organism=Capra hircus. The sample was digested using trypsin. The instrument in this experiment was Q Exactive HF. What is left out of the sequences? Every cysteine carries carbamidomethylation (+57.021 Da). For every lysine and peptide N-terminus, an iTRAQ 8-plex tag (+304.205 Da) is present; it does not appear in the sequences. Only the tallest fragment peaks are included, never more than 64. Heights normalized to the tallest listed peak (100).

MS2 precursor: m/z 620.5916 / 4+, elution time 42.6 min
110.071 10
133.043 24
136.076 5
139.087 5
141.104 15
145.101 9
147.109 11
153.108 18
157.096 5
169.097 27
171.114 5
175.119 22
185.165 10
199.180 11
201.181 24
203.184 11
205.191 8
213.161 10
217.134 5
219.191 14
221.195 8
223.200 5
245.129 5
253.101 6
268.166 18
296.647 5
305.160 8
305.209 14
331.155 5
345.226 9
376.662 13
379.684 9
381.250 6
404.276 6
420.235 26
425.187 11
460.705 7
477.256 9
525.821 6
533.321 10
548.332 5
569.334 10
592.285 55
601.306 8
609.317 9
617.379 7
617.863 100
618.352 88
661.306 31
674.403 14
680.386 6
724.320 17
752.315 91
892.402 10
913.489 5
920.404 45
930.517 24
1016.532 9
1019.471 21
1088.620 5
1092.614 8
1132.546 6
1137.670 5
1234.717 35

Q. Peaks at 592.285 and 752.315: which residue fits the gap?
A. The gap is 160.030, which matches cysteine (C) with carbamidomethylation, residue mass 160.031.

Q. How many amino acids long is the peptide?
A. A total of 17 residues.

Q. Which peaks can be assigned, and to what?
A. imm(C(cam)) (133.04) | int. PA (169.10) | int. AV (171.11) | y1 (175.12) | int. VL-CO (185.17) | int. VL (213.16) | int. PF-CO (217.13) | int. PF (245.13) | int. PAV (268.17) | tag ion (305.21) | int. PAVL (381.25) | b1 (420.24) | b2 (477.26) | y6^2 (525.82) | y7^2 (569.33) | b3 (592.29) | y5-NH3 (601.31) | y8^2 (617.86) | y9^2 (674.40) | a4 (724.32) | b4 (752.32) | b6 (920.40) | b7 (1019.47) | b8 (1132.55) | y7 (1137.67) | y8 (1234.72)

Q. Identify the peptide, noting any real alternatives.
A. DGDCPAVLIPSKPFAQR (secure)

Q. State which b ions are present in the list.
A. b1, b2, b3, b4, b6, b7 and b8.